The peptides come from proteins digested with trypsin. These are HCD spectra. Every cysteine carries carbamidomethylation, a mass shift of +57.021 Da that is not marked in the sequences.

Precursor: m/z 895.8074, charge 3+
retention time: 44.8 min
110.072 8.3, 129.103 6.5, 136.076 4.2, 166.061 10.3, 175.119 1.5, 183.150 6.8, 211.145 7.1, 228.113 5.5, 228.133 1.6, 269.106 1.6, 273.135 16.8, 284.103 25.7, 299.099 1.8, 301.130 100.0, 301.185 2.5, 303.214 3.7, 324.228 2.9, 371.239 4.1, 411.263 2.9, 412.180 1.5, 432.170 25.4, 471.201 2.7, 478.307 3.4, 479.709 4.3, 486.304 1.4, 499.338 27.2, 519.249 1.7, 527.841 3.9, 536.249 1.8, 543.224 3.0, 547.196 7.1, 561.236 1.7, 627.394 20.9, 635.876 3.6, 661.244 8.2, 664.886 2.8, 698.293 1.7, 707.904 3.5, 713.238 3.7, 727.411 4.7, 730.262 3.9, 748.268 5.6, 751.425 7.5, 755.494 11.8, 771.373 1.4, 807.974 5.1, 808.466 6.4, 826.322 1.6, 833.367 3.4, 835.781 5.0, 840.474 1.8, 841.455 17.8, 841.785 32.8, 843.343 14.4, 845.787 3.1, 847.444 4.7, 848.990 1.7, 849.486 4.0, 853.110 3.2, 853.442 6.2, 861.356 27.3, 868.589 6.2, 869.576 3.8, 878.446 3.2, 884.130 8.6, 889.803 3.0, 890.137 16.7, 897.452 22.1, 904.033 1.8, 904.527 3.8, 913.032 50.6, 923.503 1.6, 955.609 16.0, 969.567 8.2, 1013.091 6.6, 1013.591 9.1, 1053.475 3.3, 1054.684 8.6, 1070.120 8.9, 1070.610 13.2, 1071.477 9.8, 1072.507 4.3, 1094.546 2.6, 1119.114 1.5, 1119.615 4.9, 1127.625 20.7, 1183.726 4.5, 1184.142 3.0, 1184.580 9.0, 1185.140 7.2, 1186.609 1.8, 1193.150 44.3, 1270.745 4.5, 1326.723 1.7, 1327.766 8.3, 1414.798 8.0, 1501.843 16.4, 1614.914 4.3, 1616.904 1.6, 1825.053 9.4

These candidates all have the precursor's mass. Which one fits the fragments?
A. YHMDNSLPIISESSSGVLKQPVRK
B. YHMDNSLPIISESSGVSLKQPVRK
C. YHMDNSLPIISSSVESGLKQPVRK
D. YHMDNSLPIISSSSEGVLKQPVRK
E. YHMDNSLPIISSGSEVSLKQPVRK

E, i.e. YHMDNSLPIISSGSEVSLKQPVRK. Matched fragment ions of the b and y series: 28 for A, 32 for B, 29 for C, 29 for D and 36 for E.

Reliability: 0.99
Matched peaks:
- y2 +RK, 303.214
- y4 +PV, 499.338
- y5 +Q, 627.394
- y6 +K, 755.494
- y7 +L, 868.589
- y8 +S, 955.609
- y8^2, 478.307
- y9 +V, 1054.684
- y9^2, 527.841
- y10 +E, 1183.726
- y11 +S, 1270.745
- y11^2, 635.876
- y12 +G, 1327.766
- y13 +S, 1414.798
- y13^2, 707.904
- y14 +S, 1501.843
- y14^2, 751.425
- y15 +I, 1614.914
- y15^2, 807.974
- y17 +PI, 1825.053
- y17^2, 913.032
- y18^2 +L, 969.567
- y19^2 +S, 1013.091
- y20^2 +N, 1070.120
- y21^2 +D, 1127.625
- y22^2 +M, 1193.150
- y23^3 +H, 841.455
- b2 +YH, 301.130
- b3 +M, 432.170
- b4 +D, 547.196
- b5 +N, 661.244
- b6 +S, 748.268
- b7 +L, 861.356
- b8^2 +P, 479.709
- b9 +I, 1071.477
- b9^2, 536.249
- b10 +I, 1184.580
- y1-H2O, 129.103
- y17-H2O^2, 904.033
- y17-NH3^2, 904.527
- y21-NH3^2, 1119.114
- y22-H2O^2, 1184.142
- b6-H2O, 730.262
- b7-H2O, 843.343
- b8-NH3^2, 471.201
- b9-H2O, 1053.475
- a2, 273.135
- a7, 833.367
- p-H2O^3, 889.803
- p-NH3^3, 890.137
- internal LP-CO, 183.150
- internal LP, 211.145
- internal HM, 269.106
- internal LPI, 324.228
- internal SLPI, 411.263
- H immonium, 110.072
- Y immonium, 136.076
- y23^3+i, 841.785
- y19^2+i, 1013.591